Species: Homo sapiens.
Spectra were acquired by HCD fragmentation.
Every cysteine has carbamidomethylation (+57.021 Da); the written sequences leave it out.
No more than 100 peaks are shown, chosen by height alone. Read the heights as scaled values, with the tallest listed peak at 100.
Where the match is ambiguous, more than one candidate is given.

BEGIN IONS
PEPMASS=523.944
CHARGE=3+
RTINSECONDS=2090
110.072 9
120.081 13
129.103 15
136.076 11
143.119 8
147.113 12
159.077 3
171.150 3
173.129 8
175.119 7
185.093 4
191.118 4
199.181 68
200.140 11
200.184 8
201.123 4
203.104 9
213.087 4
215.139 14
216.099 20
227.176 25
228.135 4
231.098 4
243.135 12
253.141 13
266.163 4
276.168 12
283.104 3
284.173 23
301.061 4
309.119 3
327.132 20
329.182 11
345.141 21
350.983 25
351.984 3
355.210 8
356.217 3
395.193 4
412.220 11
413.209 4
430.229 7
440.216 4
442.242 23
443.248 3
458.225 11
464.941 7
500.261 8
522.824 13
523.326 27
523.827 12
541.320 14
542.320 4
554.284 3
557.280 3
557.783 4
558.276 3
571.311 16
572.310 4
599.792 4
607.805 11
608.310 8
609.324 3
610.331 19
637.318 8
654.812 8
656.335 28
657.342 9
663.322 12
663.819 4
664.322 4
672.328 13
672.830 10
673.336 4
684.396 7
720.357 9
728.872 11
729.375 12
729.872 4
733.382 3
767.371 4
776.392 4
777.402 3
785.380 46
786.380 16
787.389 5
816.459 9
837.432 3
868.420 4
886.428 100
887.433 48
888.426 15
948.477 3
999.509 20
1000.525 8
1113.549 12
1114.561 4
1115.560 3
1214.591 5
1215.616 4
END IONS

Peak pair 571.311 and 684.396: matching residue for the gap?
Delta = 113.085; match: leucine or isoleucine (L/I) (residue mass 113.084).

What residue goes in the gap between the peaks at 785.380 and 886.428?
Spacing 101.048 -> threonine (T), residue mass 101.048.

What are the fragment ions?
[(110.072, "imm H"), (129.103, "y1-H2O"), (147.113, "y1"), (159.077, "int. SA"), (199.181, "a2"), (200.140, "int. NI-CO"), (200.184, "a2+i"), (203.104, "int. ET-CO"), (213.087, "int. ET-H2O"), (215.139, "int. IT"), (216.099, "int. TN"), (227.176, "b2"), (228.135, "int. NI"), (231.098, "int. ET"), (243.135, "int. LE"), (266.163, "y2-H2O"), (284.173, "y2"), (327.132, "int. ETN-H2O"), (329.182, "int. TNI"), (345.141, "int. ETN"), (355.210, "y3"), (356.217, "y3+i"), (430.229, "int. TNIT"), (442.242, "y4"), (443.248, "y4+i"), (458.225, "int. LETN"), (500.261, "y9²⁺"), (554.284, "b5-NH3"), (557.280, "y10²⁺"), (557.783, "y10²⁺+i"), (571.311, "b5"), (572.310, "b5+i"), (607.805, "y11²⁺"), (608.310, "y11²⁺+i"), (656.335, "y6"), (657.342, "y6+i"), (663.322, "y12-H2O²⁺"), (663.819, "y12-H2O²⁺+i"), (664.322, "y12-H2O²⁺+2i"), (672.328, "y12²⁺"), (672.830, "y12²⁺+i"), (673.336, "y12²⁺+2i"), (684.396, "b6"), (720.357, "y13-NH3²⁺"), (728.872, "y13²⁺"), (729.375, "y13²⁺+i"), (729.872, "y13²⁺+2i"), (767.371, "y7-H2O"), (785.380, "y7"), (786.380, "y7+i"), (787.389, "y7+2i"), (868.420, "y8-H2O"), (886.428, "y8"), (887.433, "y8+i"), (999.509, "y9"), (1113.549, "y10"), (1114.561, "y10+i"), (1115.560, "y10+2i"), (1215.616, "b11")]

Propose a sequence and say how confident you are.
ILETNITEDVSAHK (near certain, 99%)

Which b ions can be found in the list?
b2, b5, b6 and b11.

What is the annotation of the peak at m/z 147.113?
The identity of the m/z 147.113 peak is y1: the last residue (K), charge 1+.

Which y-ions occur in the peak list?
y1, y2, y3, y4, y6, y7, y8, y9, y10, y11, y12 and y13.

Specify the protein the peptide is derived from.
Spermatogenic leucine zipper protein 1 (SPZ1, Q9BXG8), residues 145 to 158.